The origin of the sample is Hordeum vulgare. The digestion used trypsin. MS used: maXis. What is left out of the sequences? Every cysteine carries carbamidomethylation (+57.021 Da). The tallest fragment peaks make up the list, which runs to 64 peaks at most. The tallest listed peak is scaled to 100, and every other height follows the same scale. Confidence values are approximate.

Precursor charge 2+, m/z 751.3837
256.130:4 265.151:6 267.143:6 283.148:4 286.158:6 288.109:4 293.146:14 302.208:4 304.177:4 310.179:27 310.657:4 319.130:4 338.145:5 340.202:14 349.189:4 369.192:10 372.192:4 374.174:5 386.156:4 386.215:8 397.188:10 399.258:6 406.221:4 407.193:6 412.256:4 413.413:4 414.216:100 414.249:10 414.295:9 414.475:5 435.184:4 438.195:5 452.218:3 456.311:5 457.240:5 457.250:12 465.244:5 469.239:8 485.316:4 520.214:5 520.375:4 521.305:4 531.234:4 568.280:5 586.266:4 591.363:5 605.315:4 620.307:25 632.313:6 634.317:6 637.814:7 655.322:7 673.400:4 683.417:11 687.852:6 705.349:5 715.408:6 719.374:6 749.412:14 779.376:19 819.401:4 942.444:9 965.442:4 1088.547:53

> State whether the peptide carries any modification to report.
No, none.

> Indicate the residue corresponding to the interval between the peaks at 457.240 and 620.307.
gap=163.067; residue=tyrosine (Y); residue mass=163.063

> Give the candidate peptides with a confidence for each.
NLWPNKEYFYK, probability 0.99

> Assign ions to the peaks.
310.179 -> y2; 457.240 -> y3; 620.307 -> y4; 1088.547 -> y8; 637.814 -> y9²⁺; 414.216 -> b3; 293.146 -> y2-NH3; 397.188 -> b3-NH3; 386.215 -> a3; 372.192 -> NKE internal; 469.239 -> PNKE internal; 568.280 -> KEYF internal; 779.376 -> PNKEYF internal

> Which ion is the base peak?
The signal at m/z 414.216 is annotated b3: the first 3 residues (NLW), charge 1+.